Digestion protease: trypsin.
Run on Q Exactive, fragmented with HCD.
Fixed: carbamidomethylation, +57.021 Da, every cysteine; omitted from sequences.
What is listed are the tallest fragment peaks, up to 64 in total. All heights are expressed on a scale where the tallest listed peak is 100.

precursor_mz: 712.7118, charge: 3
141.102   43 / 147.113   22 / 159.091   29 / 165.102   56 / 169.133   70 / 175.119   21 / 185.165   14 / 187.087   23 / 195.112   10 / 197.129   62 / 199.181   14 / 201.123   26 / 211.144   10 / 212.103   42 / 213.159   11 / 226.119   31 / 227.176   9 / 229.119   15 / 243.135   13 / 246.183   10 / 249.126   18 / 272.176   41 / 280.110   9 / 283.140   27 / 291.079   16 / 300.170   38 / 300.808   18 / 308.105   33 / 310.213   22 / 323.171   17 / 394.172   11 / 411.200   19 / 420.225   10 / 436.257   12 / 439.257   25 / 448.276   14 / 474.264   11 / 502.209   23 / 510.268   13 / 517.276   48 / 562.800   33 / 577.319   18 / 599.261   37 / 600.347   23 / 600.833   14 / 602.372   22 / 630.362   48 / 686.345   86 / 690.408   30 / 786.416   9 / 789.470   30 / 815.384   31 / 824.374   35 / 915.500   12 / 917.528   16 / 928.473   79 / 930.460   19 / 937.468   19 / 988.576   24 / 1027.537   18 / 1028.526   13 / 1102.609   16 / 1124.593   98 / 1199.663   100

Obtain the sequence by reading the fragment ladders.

At charge 3+, a precursor m/z of 712.7118 gives a neutral mass of 2135.114 Da.

y series | from C-terminus | start H2O + H+ (19.018):
y1 147.113: +128.095 = K
y2 246.183: +99.070 = V
y4 448.276: +202.093 = a gap consistent with A + M, or T + T
y5 577.319: +129.043 = E
y6 690.408: +113.089 = L/I
y7 789.470: +99.062 = V
y8 917.528: +128.058 = Q
y9 988.576: +71.048 = A
y10 1102.609: +114.033 = N
y11 1199.663: +97.054 = P
Subtract the last y ion from the whole peptide (MH+): 936.46 = residues left unassigned

The b ions, taken from the N-terminus, build up from a proton (1.007):
b2 308.105: +307.098 = a gap consistent with C(+57.02) + F
b4 502.209: +194.104 = a gap consistent with P + P
b5 599.261: +97.052 = P
b7 824.374: +225.113 = a gap consistent with P + Q
b8 937.468: +113.094 = L/I

Together the steps give (307.098 Da)(194.104 Da)P(225.113 Da)LPNAQVLE(202.093 Da)VK, with each open stretch written as its mass. L stands for leucine or isoleucine, which have the same mass.

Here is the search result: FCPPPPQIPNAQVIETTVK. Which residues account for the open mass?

307.098 = FC[Carbamidomethyl] (calculated 307.099)
194.104 = PP (calculated 194.106)
225.113 = PQ (calculated 225.111)
202.093 = TT (calculated 202.095)
The peptide's calculated mass is 2135.109 Da.

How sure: 99%
Annotation:
ion	m/z
y1	147.113
y2	246.183
a2	280.110
internal-PNA	283.140
b2	308.105
internal-PPQ	323.171
internal-PNAQ	411.200
internal-PPPQ	420.225
internal-PPQI	436.257
y4	448.276
b4	502.209
internal-PNAQV	510.268
internal-PPPPQ	517.276
y5	577.319
b5	599.261
y11++	600.347
internal-PPPPQI	630.362
y6	690.408
y7	789.470
b7	824.374
y8	917.528
b8	937.468
y9	988.576
y10	1102.609
y11	1199.663